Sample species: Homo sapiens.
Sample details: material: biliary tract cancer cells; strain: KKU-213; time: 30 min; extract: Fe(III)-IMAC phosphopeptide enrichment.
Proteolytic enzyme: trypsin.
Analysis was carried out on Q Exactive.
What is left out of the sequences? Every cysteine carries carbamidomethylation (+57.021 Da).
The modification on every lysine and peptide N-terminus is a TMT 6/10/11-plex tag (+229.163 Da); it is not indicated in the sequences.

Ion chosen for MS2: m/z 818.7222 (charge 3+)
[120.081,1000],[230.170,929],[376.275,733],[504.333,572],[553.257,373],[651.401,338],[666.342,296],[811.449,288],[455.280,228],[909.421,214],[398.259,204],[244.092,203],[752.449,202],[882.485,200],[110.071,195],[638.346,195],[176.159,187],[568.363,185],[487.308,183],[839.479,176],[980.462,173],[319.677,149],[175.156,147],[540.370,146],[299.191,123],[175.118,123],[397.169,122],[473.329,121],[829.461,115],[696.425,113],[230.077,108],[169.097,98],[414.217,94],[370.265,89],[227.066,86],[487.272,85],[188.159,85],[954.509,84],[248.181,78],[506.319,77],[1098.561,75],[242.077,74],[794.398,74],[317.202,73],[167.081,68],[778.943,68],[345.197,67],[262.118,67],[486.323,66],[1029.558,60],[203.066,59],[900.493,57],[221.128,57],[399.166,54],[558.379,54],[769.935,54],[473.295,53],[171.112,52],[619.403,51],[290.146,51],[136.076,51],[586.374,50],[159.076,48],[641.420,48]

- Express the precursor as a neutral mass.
  2453.145 Da; that is (m/z − 1.00728) times 3.

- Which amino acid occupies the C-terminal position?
  The residue is lysine (K).

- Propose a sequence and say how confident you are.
  S[+79.9663]VGIQDAFNDGSDSTFQK (99%)

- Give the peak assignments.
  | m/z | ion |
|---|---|
| 120.081 | imm. F |
| 171.112 | int. GI |
| 203.066 | int. SD |
| 230.077 | int. ND |
| 230.170 | intact tag |
| 244.092 | int. QD |
| 262.118 | int. FN |
| 376.275 | y1 |
| 397.169 | b1 |
| 398.259 | b2-H3PO4 |
| 455.280 | b3-H3PO4 |
| 486.323 | y2-H2O |
| 487.308 | y2-NH3 |
| 504.333 | y2 |
| 553.257 | b3 |
| 568.363 | b4-H3PO4 |
| 638.346 | a4 |
| 651.401 | y3 |
| 666.342 | b4 |
| 696.425 | b5-H3PO4 |
| 752.449 | y4 |
| 794.398 | b5 |
| 811.449 | b6-H3PO4 |
| 839.479 | y5 |
| 882.485 | b7-H3PO4 |
| 909.421 | b6 |
| 954.509 | y6 |
| 980.462 | b7 |
| 1029.558 | b8-H3PO4 |
| 1098.561 | y8 |

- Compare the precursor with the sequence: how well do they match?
  By calculation the m/z is 818.7245, which means an error of -2.8 ppm.